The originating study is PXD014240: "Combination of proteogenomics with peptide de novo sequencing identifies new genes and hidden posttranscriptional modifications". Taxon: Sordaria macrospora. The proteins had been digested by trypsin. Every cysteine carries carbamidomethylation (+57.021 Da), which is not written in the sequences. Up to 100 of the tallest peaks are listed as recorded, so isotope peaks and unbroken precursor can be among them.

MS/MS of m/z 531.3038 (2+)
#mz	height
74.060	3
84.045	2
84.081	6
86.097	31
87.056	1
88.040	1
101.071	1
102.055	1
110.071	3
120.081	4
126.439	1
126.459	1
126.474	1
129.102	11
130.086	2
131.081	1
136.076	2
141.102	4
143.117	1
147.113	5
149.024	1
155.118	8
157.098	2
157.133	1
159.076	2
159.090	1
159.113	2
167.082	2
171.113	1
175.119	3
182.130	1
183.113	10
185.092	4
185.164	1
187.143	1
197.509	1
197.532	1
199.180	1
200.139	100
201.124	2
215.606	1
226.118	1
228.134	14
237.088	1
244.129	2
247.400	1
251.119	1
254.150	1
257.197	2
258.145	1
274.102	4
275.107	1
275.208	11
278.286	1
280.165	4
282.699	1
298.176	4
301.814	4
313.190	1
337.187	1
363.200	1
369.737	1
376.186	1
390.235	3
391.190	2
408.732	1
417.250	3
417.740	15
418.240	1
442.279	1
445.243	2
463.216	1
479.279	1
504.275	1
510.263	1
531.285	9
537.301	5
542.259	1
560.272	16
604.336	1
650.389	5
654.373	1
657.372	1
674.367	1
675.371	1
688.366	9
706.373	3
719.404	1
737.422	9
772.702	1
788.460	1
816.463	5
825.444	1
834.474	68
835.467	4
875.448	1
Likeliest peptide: NIPSLFDKK
Match probability: 99%
PTMs: none
Chemical formula: C49H80N12O14
Calculated monoisotopic mass: 1060.5917 Da
Error: +1.3 ppm
Intensity explained: 80%
Cleavages seen: 7 of 8
Source protein: PLC-like phosphodiesterase (SMACR_01498, A0A8S8ZHM2)
Location: 66-74
Observed mass: 1060.593 Da
Fragment annotation:
mz,ion
84.081,Imm-K-NH3
86.097,Imm-L/I
87.056,a1
88.040,Imm-D
120.081,Imm-F
129.102,y1-H2O
130.086,y1-NH3
147.113,y1
157.098,int. PS-CO
167.082,int. PS-H2O
183.113,int. SL-H2O
185.092,int. PS
200.139,a2
201.124,int. SL
228.134,b2
244.129,int. DK
257.197,y2-H2O
275.208,y2
280.165,int. IPS-H2O
298.176,int. IPS
376.186,int. LFD
390.235,y3
408.732,y7-H2O++
417.740,y7++
418.240,y7++ M+1
445.243,int. PSLF
463.216,int. SLFD
537.301,y4
560.272,int. PSLFD
650.389,y5
688.366,int. PSLFDK
719.404,y6-H2O
737.422,y6
816.463,y7-H2O
834.474,y7